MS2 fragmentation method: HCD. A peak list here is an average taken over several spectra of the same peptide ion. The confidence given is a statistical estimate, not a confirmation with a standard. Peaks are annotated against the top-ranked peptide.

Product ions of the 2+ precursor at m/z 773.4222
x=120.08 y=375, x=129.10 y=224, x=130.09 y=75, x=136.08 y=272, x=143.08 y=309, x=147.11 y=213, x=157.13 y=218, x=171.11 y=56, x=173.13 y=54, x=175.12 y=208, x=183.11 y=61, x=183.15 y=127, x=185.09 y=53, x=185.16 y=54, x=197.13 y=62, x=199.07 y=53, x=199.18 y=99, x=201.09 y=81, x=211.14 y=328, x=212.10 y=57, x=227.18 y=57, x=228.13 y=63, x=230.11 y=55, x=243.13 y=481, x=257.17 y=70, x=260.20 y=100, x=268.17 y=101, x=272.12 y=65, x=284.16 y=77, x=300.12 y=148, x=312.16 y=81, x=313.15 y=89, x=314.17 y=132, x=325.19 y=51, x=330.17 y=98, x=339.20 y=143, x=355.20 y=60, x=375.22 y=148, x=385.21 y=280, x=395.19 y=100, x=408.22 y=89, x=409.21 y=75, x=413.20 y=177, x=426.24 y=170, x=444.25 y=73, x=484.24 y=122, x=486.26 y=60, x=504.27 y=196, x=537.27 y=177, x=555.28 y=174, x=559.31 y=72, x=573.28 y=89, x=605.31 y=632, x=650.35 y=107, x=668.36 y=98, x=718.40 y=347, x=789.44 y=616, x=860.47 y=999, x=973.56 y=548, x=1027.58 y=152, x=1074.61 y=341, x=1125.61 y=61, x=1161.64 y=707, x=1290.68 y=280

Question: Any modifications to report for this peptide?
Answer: Yes: formylation on S13.

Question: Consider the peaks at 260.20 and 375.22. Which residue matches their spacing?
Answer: Observed difference: 115.02. Matching residue: serine (S) with formylation. Residue mass: 115.03.

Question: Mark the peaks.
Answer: 129.10 [y(1)-H2O]; 130.09 [y(1)-NH3]; 143.08 [b(2)]; 147.11 [y(1)]; 243.13 [int(LE)]; 260.20 [y(2)]; 312.16 [int(LES-H2O)]; 314.17 [int(ALE)]; 330.17 [int(LES)]; 375.22 [y(3)]; 385.21 [b(4)]; 486.26 [y(4)-H2O]; 504.27 [y(4)]; 555.28 [b(6)-H2O]; 573.28 [b(6)]; 605.31 [y(5)]; 668.36 [b(7)-H2O]; 718.40 [y(6)]; 789.44 [y(7)]; 860.47 [y(8)]; 973.56 [y(9)]; 1074.61 [y(10)]; 1161.64 [y(11)]; 1290.68 [y(12)]

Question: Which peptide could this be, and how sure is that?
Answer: AALESTLAAITES[+27.9949]LK
Confidence: 99%

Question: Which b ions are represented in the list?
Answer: b2, b4 and b6.

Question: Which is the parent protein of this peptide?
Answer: DNA-binding protein HU-alpha (hupA, P0ACF0), residues 23 to 37.